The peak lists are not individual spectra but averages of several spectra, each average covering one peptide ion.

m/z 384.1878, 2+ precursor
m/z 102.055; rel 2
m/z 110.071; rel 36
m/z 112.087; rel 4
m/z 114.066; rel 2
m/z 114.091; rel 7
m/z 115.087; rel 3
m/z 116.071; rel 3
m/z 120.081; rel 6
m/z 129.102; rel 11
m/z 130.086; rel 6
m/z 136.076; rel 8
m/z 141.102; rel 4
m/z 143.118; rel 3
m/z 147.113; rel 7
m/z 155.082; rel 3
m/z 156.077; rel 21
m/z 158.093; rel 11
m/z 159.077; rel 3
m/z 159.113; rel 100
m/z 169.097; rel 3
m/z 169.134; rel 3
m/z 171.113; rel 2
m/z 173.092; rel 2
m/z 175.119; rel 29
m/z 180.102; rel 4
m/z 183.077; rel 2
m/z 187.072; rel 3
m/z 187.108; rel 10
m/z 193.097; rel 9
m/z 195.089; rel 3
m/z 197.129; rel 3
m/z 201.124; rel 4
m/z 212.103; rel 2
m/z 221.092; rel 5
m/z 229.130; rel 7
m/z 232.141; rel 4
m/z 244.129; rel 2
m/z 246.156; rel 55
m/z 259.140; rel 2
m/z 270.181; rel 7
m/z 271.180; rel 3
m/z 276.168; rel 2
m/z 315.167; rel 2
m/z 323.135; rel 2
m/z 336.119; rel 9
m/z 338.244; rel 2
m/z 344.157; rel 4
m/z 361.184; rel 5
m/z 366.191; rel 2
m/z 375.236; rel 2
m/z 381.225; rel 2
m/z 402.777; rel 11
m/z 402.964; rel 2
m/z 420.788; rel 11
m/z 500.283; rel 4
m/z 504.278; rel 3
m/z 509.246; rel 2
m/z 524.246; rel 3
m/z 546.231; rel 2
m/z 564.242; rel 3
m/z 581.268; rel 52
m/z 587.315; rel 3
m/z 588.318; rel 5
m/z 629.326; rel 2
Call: SVGYDAR
Confidence: 0.99
Other candidates: n/a
Calculated mass: 766.3610 Da
Intensity explained: 60%
Bonds covered: 5 of 6
Protein match: Chaperone protein HscA (hscA, P0A6Z1)
Residues: 65-71
Species: Escherichia coli
Peak annotations: 159.113 a2; 246.156 y2; 581.268 y5; 175.119 y1; 158.093 y1-NH3; 187.108 b2; 336.119 int. GYD; 193.097 int. GY-CO; 136.076 imm. Y; 229.130 y2-NH3; 361.184 y3; 221.092 int. GY; 344.157 y3-NH3; 112.087 imm. R-NH3; 169.097 b2-H2O; 564.242 y5-NH3; 159.077 int. DA-CO; 524.246 y4; 187.072 int. DA; 244.129 b3

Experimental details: The sample was obtained from Escherichia coli. How were the ions fragmented? By HCD.